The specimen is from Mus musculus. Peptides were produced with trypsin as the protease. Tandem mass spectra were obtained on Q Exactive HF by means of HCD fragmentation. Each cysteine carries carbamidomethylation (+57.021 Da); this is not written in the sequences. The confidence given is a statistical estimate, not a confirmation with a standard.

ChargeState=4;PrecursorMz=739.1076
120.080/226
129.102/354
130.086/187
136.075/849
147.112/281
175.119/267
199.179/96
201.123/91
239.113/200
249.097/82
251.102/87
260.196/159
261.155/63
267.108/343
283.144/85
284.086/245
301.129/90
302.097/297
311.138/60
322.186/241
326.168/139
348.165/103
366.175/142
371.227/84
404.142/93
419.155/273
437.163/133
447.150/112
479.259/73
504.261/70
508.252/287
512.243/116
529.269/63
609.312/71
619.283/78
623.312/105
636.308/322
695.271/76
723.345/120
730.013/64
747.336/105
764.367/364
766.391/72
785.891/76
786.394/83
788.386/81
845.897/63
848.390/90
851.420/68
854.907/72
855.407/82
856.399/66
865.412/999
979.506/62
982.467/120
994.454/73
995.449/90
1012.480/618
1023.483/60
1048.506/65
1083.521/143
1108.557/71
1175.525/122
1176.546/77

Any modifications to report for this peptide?
Yes. Modification(s): deamidation on N7.

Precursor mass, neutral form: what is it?
2952.401 Da, calculated as (m/z − 1.00728) × 4.

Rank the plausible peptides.
HEVLKEN[+0.9840]GVTHPIDYHTTDYVDEIK 95%

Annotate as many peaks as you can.
147.112  y1
260.196  y2
504.261  y4
766.391  y6
982.467  y8
1083.521  y9
854.907  y14++
1023.483  y17++
267.108  b2
366.175  b3
479.259  b4
851.420  b7
1108.557  b10
623.312  b11++
785.891  b14++
730.013  b19+++
129.102  y1-H2O
130.086  y1-NH3
371.227  y3-H2O
845.897  y14-H2O++
249.097  b2-H2O
348.165  b3-H2O
239.113  a2
284.086  EN[+0.9840]G-H2O internal
302.097  EN[+0.9840]G internal
326.168  PID internal
136.075  imm Y
786.394  b14++ M+1
855.407  y14++ M+1